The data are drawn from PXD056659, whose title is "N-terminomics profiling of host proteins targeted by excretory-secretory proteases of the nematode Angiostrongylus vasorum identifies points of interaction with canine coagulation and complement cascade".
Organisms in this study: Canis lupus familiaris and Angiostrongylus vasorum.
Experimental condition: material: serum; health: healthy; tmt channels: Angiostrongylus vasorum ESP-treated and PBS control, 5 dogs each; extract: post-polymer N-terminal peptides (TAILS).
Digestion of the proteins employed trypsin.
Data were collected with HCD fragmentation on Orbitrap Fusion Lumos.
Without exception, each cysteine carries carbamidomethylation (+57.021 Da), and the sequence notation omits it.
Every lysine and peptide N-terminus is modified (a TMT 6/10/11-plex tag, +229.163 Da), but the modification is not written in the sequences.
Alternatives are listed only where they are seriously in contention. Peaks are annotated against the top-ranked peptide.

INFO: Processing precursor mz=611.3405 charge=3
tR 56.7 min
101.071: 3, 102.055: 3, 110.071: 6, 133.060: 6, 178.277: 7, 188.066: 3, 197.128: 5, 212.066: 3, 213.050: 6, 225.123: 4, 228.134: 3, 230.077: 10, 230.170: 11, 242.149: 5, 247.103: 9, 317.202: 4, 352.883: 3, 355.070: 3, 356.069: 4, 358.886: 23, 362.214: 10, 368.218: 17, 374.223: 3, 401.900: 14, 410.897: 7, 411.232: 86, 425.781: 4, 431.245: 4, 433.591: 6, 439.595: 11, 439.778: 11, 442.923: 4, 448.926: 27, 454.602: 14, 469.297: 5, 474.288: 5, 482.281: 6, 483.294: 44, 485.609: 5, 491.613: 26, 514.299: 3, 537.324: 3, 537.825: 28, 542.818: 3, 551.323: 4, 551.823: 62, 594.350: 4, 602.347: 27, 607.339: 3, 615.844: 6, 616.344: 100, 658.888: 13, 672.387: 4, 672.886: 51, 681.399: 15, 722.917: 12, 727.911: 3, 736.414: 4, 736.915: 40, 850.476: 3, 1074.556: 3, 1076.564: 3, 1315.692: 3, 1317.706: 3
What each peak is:
133.060	y1
247.103	y2
317.202	b1
374.223	b2
439.778	b4^2
483.294	b5^2
551.823	b6^2
616.344	b7^2
672.886	b8^2
736.915	b9^2
850.476	b11^2
230.077	y2-NH3
474.288	b5-H2O^2
542.818	b6-H2O^2
607.339	b7-H2O^2
727.911	b9-H2O^2
228.134	int LN
242.149	int LQ
101.071	Imm-Q
102.055	Imm-E
110.071	Imm-H
230.170	intact tag
Peptide matches: {"SGFKSHELQLNN": "99%"}
Elemental formula: C75[13C]8H132N20[15N]2O24; Calculated monoisotopic mass: 1830.9994 Da; Precursor error: +0.2 ppm; Share of listed intensity explained: 47%; Specificity: one end was not made by the enzyme